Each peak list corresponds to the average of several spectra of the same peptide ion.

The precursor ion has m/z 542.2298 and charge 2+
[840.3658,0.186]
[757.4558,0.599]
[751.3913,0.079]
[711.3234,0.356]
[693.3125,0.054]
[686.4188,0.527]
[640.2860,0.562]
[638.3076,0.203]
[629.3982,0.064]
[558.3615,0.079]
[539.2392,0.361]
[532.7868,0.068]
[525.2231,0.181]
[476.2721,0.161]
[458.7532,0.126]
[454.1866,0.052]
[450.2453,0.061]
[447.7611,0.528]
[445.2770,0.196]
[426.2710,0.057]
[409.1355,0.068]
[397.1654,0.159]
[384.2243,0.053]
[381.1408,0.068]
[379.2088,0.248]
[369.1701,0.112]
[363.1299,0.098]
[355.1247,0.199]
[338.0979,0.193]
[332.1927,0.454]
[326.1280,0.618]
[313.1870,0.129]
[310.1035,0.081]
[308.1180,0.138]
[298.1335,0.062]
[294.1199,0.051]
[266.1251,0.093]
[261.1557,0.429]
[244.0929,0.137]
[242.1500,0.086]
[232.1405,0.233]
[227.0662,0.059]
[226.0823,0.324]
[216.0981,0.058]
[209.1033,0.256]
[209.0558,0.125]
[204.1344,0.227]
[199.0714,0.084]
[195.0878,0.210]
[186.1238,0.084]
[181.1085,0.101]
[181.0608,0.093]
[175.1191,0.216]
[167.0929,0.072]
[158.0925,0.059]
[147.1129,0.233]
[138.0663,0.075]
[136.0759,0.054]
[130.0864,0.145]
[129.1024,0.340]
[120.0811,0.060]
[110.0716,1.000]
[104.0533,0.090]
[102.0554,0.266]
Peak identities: {"175.1191": "y1", "232.1405": "y2", "379.2088": "y3", "539.2392": "y4", "640.2860": "y5", "711.3234": "y6", "840.3658": "y7", "244.0929": "b2", "158.0925": "y1-NH3", "693.3125": "y6-H2O", "226.0823": "b2-H2O", "227.0662": "b2-NH3", "355.1247": "b3-H2O", "102.0554": "a1", "216.0981": "a2", "120.0811": "Imm-F"}
Assignment: ENEATC[+57.0215]FGR
Conf.: 0.99
Mods: carbamidomethylation on C6
Elemental formula: C43H66N14O17S
Theoretical neutral mass: 1082.4451 Da
Matched intensity: 27%
Cleavages seen: 7 of 8
Species: Escherichia coli
Residues the ladder does not order: E1-N2

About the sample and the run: Sample species: Escherichia coli. Spectra were acquired by HCD fragmentation.